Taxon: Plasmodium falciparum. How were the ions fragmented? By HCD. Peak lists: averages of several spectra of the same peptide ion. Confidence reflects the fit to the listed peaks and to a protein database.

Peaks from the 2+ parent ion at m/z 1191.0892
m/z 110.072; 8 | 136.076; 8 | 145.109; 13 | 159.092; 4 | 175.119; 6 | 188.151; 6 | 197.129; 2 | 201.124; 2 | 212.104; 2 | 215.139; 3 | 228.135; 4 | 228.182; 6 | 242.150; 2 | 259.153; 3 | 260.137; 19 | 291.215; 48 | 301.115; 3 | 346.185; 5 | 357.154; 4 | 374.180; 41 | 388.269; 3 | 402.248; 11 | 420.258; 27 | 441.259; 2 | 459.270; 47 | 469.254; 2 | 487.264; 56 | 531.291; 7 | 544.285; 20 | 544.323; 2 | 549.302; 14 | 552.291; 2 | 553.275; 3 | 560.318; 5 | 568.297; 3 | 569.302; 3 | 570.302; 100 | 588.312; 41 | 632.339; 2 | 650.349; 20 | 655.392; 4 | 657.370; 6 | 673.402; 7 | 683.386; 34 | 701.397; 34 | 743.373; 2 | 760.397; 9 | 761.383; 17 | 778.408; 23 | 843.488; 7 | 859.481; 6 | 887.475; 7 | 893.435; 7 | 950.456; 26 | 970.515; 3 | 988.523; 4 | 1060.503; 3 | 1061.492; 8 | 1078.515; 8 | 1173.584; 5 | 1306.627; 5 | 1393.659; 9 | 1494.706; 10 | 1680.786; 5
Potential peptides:
* (itraq4)-DNLTLWTSDLQGDQTEEK(itraq4): very strong
Chemical formula: C96[13C]6H161N25[15N]2O38
Calculated monoisotopic mass: 2380.1638 Da
Organism: Plasmodium falciparum
Order taken from the database: D9-L10
Peak assignments: cleaved tag 145.11; Imm-W 159.09; internal LT-H2O 197.13; internal LT 215.14; internal NL 228.14; internal LQ 242.15; b1 260.14; y1 291.22; internal QGD 301.12; a2 346.19; b2-NH3 357.15; b2 374.18; y2-H2O 402.25; y2 420.26; a3 459.27; b3-H2O 469.25; b3 487.26; y3-H2O 531.29; y3 549.30; a4 560.32; b4-H2O 570.30; b4 588.31; y4-H2O 632.34; y4 650.35; a5 673.40; b5-H2O 683.39; b5 701.40; y5-H2O 760.40; y5-NH3 761.38; y5 778.41; a6 859.48; b6 887.48; y6 893.44; y7 950.46; b7-H2O 970.52; b7 988.52; y8-H2O 1060.50; y8 1078.52; y10 1306.63; y11 1393.66; y12 1494.71; y13 1680.79